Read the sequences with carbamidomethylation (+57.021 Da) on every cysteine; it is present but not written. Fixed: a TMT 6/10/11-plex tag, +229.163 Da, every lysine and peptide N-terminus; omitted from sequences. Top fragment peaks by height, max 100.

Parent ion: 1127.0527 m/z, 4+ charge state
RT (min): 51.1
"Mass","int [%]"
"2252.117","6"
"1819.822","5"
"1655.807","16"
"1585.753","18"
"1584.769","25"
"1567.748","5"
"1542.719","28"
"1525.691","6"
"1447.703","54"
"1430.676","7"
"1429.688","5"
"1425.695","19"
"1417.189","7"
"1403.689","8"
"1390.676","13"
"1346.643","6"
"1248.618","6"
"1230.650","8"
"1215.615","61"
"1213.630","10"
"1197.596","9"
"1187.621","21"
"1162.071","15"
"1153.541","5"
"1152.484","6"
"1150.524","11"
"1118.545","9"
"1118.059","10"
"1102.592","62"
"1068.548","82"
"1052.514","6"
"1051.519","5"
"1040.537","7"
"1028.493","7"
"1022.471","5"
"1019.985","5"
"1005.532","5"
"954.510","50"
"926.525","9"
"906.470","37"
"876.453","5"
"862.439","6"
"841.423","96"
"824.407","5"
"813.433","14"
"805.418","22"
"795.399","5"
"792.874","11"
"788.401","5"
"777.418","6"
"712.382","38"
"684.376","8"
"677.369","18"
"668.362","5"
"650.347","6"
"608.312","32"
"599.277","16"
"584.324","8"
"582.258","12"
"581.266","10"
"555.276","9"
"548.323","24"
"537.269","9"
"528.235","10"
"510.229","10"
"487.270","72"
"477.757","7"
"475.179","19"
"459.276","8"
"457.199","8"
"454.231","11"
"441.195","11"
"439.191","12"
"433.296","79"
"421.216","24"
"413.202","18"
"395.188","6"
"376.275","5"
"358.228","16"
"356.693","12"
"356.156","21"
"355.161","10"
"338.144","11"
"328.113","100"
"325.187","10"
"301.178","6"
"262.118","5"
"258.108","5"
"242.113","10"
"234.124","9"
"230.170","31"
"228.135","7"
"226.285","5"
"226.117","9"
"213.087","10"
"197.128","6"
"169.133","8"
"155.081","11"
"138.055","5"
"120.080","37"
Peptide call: QEPQEINFPDDLPGSNTAAPVQETLHGCQPVTQEDGK
Estimated confidence: high, 99%
Mods: only the fixed ones
Chemical formula: C187[13C]8H304N50[15N]2O68S
Calculated monoisotopic mass: 4504.1858 Da
Precursor error: -0.9 ppm
Explained intensity: 79%
Bonds covered: 26 of 36
Organism: Homo sapiens
Fragment ions:
  120.080 imm F
  155.081 PG internal
  169.133 PV-CO internal
  197.128 PV internal
  213.087 PD internal
  226.117 PQ internal
  228.135 IN internal
  230.170 tag ion
  234.124 NF-CO internal
  242.113 PGS internal
  258.108 QE internal
  262.118 NF internal
  325.187 PVQ internal
  328.113 PDD internal
  355.161 EPQ internal
  356.156 PGSN internal
  358.228 b1
  376.275 y1
  433.296 y2
  441.195 PDDL internal
  454.231 PVQE internal
  457.199 PGSNT internal
  459.276 a2
  475.179 FPDD internal
  487.270 b2
  548.323 y3
  555.276 PVQET internal
  584.324 b3
  668.362 PVQETL internal
  677.369 y4
  712.382 b4
  788.401 y5-NH3
  805.418 y5
  813.433 a5
  841.423 b5
  906.470 y6
  954.510 b6
  1005.532 y7
  1019.985 y16-NH3²⁺
  1028.493 y16²⁺
  1051.519 b7-NH3
  1052.514 b7-NH3 isotope
  1068.548 b7
  1102.592 y8
  1162.071 y19²⁺
  1187.621 a8
  1197.596 y20²⁺
  1213.630 y9-NH3
  1215.615 b8
  1230.650 y9
  1390.676 y10
  1417.189 y25-NH3²⁺
  1425.695 y25²⁺
  1429.688 y11-H2O
  1430.676 y11-NH3
  1447.703 y11
  1525.691 b11-NH3
  1542.719 b11
  1567.748 y12-NH3
  1584.769 y12
  1655.807 b12
  2252.117 y18

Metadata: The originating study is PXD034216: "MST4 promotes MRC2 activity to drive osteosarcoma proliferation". The sample was prepared from Homo sapiens. Sample conditions: strain: SaOS-2; material: osteosarcoma cells; tmt mix: MST4 overexpression and empty vector control, three replicates each. Protease used: trypsin. How were the spectra acquired? On Orbitrap Fusion, using HCD.